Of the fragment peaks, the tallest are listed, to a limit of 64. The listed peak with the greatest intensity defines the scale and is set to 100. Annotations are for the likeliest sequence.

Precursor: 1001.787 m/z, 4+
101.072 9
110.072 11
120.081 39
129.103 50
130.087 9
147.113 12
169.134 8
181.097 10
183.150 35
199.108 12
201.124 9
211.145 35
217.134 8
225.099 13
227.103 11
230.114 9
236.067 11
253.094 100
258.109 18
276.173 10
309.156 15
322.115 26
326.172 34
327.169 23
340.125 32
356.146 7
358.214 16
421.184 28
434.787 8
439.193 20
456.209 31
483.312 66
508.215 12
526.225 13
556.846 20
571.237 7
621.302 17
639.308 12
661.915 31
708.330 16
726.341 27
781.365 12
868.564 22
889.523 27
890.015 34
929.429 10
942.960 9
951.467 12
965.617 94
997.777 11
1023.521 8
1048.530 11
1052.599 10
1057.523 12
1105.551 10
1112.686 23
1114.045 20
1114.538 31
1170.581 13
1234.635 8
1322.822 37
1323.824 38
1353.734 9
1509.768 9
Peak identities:
| m/z | ion |
|---|---|
| 147.11 | y1 |
| 868.56 | y7 |
| 434.79 | y7 2+ |
| 965.62 | y8 |
| 483.31 | y8 2+ |
| 1112.69 | y9 |
| 556.85 | y9 2+ |
| 1322.82 | y11 |
| 661.92 | y11 2+ |
| 889.52 | y15 2+ |
| 1353.73 | y23 2+ |
| 253.09 | b2 |
| 340.13 | b3 |
| 439.19 | b4 |
| 526.23 | b5 |
| 639.31 | b6 |
| 726.34 | b7 |
| 1023.52 | b10 |
| 1170.58 | b11 |
| 951.47 | b17 2+ |
| 1114.05 | b20 2+ |
| 129.10 | y1-H2O |
| 130.09 | y1-NH3 |
| 322.12 | b3-H2O |
| 421.18 | b4-H2O |
| 508.22 | b5-H2O |
| 621.30 | b6-H2O |
| 708.33 | b7-H2O |
| 942.96 | b17-NH3 2+ |
| 225.10 | a2 |
| 181.10 | int TP-H2O |
| 183.15 | int PL-CO |
| 199.11 | int TP |
| 201.12 | int SL |
| 211.15 | int PL |
| 227.10 | int PE |
| 230.11 | int TQ |
| 258.11 | int QE |
| 276.17 | int FK |
| 309.16 | int PTQ-H2O |
| 326.17 | int PLD |
| 327.17 | int PTQ |
| 356.15 | int PEE |
| 358.21 | int PIF |
| 456.21 | int PTQE |
| 101.07 | immonium Q |
| 110.07 | immonium H |
| 120.08 | immonium F |
| 1114.54 | b20 2+ iso1 |
| 1323.82 | y11 iso1 |
Suggested sequence: DHSVSLSPSLFKPEEFTPLDPTQEPIFPPELLRLK
Confidence: 90%
Molecular formula: C186H287N43O55
Calculated monoisotopic mass: 4003.0983 Da
Bond coverage: 16 of 34
Protein: Xanthine dehydrogenase/oxidase (XDH, P47989)
Position in protein: 186-220
Taxon: Homo sapiens
Observed mass: 4003.119 Da
Residues the ladder does not order: D1-H2, P8-L10, P13-T17, P18-D20, P21-E24, P25-I26, P29-L34

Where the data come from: Species sampled: Homo sapiens. The proteins were cleaved with trypsin. Peptides were fragmented with HCD.